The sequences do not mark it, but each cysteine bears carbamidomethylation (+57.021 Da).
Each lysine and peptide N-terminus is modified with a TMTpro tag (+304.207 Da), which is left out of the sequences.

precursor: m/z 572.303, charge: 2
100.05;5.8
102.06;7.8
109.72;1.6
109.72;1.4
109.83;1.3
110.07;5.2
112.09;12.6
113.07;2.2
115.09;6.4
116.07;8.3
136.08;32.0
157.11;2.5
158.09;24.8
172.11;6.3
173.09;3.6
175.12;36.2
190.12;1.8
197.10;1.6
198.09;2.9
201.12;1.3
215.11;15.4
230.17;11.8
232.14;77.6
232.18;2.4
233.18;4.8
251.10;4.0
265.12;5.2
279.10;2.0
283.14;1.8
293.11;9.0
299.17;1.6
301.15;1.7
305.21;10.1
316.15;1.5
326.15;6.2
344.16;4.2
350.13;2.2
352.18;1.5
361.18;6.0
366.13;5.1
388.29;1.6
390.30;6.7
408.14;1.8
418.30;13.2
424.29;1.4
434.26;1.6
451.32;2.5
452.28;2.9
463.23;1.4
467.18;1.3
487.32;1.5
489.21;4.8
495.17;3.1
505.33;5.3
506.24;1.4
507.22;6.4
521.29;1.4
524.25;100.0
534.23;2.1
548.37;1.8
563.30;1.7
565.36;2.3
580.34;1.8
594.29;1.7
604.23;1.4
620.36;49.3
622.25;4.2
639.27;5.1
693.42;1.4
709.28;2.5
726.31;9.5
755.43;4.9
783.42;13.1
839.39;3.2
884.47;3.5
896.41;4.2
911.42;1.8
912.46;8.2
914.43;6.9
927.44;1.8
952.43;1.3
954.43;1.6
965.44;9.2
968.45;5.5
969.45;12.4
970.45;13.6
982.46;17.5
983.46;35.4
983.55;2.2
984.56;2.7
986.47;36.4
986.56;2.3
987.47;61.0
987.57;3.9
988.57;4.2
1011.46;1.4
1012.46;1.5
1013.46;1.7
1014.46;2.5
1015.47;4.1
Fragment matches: y1 at 175.12, y2 at 232.14, y3 at 361.18, y4 at 524.25, y5 at 639.27, y6 at 726.31, b1 at 418.30, b2 at 505.33, b3 at 620.36, b4 at 783.42, b5 at 912.46, y1-H2O at 157.11, y1-NH3 at 158.09, y2-NH3 at 215.11, y3-NH3 at 344.16, y4-H2O at 506.24, y4-NH3 at 507.22, y5-NH3 at 622.25, y6-NH3 at 709.28, b2-H2O at 487.32, a1 at 390.30, a4 at 755.43, a5 at 884.47, p-H2O++ at 563.30, internal DY-CO at 251.10, internal YE-CO at 265.12, internal DY at 279.10, internal YE at 293.11, internal YEG at 350.13, internal SDY at 366.13, internal DYE at 408.14, internal SDYE at 495.17, imm. E at 102.06, imm. R-NH3 at 112.09, imm. Y at 136.08, tag ion at 305.21
Top hit: LSDYEGR (high)
Elemental formula: C43[13C]7H79N11[15N]2O17; Theoretical neutral mass: 1142.5892 Da; Intensity explained: 59%; Bond coverage: 6 of 6; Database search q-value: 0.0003; Protein match: Nucleoprotein (NP, A0A516TQ93); Protein's organism: Influenza A; Precursor neutral mass: 1142.591 Da; Stretches of unproven order: none

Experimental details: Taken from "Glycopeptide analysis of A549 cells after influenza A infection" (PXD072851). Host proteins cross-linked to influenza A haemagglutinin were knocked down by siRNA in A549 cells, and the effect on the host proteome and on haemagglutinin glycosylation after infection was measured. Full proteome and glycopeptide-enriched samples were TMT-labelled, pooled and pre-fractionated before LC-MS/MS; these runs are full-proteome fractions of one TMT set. Digestion: trypsin. Spectra were acquired by HCD fragmentation.